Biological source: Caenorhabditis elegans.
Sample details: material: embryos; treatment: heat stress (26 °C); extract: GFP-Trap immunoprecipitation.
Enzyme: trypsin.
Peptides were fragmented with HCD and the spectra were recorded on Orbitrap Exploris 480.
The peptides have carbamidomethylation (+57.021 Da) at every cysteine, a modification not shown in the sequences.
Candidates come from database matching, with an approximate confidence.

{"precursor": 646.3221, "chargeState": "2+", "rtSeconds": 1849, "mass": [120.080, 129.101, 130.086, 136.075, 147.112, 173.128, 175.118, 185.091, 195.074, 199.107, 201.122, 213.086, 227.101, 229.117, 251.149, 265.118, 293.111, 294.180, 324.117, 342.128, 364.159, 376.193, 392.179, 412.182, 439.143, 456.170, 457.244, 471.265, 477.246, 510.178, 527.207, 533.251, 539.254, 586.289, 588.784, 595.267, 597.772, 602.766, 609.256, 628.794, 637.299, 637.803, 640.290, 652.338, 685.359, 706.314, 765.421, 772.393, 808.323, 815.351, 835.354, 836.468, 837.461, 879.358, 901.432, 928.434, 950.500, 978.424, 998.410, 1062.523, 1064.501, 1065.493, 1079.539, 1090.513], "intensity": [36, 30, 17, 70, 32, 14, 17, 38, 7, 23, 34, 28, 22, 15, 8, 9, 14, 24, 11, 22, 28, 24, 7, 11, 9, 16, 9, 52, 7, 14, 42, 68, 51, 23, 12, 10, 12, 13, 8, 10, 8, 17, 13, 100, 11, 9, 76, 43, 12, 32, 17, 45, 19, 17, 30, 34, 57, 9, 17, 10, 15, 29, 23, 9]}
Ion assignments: 175.118 y1 +R, 376.193 y3 +SN, 539.254 y4 +Y, 652.338 y5 +L, 765.421 y6 +I, 950.500 y8 +NA, 1079.539 y9 +E, 213.086 b2 +DP, 342.128 b3 +E, 456.170 b4 +N, 527.207 b5 +A, 640.290 b6 +I, 1062.523 y9-NH3, 195.074 b2-H2O, 324.117 b3-H2O, 439.143 b4-NH3, 510.178 b5-NH3, 185.091 a2, 637.803 precursor-NH3++, 199.107 PE-CO internal, 227.101 PE internal, 412.182 PENA internal, 136.075 immonium Y
Hits:
- DPENAILYSNR | 90%
Modified residues: none
Calculated monoisotopic mass: 1290.6204 Da
Precursor mass error: +7.1 ppm
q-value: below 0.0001
Organism: Caenorhabditis elegans
Neutral mass: 1290.630 Da